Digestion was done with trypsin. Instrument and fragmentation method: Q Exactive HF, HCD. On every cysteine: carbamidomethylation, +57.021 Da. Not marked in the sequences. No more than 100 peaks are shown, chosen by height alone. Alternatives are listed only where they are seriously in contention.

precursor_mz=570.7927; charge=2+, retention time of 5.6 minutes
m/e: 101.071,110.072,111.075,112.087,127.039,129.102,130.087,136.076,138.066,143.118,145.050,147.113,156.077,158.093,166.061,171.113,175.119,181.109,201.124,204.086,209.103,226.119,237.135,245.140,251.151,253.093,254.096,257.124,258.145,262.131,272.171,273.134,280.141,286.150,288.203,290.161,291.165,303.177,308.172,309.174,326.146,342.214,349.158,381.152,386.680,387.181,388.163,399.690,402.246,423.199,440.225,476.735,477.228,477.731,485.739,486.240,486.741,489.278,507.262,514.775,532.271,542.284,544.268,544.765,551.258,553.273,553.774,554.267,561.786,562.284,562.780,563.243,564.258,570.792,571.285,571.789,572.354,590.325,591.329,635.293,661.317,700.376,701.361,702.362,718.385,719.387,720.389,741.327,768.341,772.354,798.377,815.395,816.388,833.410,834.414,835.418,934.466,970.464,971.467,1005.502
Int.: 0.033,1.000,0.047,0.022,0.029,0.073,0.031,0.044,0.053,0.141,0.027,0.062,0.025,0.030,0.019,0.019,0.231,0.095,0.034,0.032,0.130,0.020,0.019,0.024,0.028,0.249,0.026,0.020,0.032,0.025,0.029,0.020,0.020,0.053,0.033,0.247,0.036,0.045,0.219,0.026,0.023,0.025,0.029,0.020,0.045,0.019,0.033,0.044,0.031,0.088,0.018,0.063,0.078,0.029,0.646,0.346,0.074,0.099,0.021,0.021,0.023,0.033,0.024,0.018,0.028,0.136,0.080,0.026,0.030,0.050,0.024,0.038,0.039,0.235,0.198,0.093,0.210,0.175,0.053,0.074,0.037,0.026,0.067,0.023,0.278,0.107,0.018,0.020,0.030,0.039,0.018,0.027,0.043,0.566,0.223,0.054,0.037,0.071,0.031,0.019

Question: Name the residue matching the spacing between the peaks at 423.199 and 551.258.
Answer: The two peaks differ by 128.059; this matches glutamine (Q), residue mass 128.059.

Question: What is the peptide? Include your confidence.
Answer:
#1 GLHDQTSVQR (prob. 99%)

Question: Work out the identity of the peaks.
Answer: 110.072 is imm H, 485.739 is y8^2, 833.410 is y7, 486.240 is y8^2+i, 718.385 is y6, 253.093 is internal HD, 290.161 is b3-H2O, 570.792 is parent^2, 175.119 is y1, 834.414 is y7+i, 308.172 is b3, 590.325 is y5, 143.118 is a2, 719.387 is y6+i, 489.278 is y4, 423.199 is b4, 477.228 is y8-NH3^2, 486.741 is y8^2+2i, 970.464 is y8, 701.361 is y6-NH3, 476.735 is y8-H2O^2, 835.418 is y7+2i, 286.150 is y2-NH3, 591.329 is y5+i, 562.284 is parent-NH3^2, 111.075 is imm H+i, 303.177 is y2, 816.388 is y7-NH3, 291.165 is b3-H2O+i, 542.284 is y9^2, 101.071 is imm Q, 402.246 is y3, 971.467 is y8+i, 561.786 is parent-H2O^2, 158.093 is y1-NH3, 477.731 is y8-NH3^2+i, 251.151 is internal LH, 551.258 is b5, 815.395 is y7-H2O, 700.376 is y6-H2O, 254.096 is internal HD+i, 309.174 is b3+i, 702.362 is y6-NH3+i, 112.087 is imm R-NH3, 381.152 is internal HDQ, 171.113 is b2, 720.389 is y6+2i
Probable co-eluting peptide: HAAMTQGAVEK, 2+, precursor 571.79. Ions: 147.113 is y1, 209.103 is b2, 280.141 is b3, 768.341 is b8, 934.466 is y9, 1005.502 is y10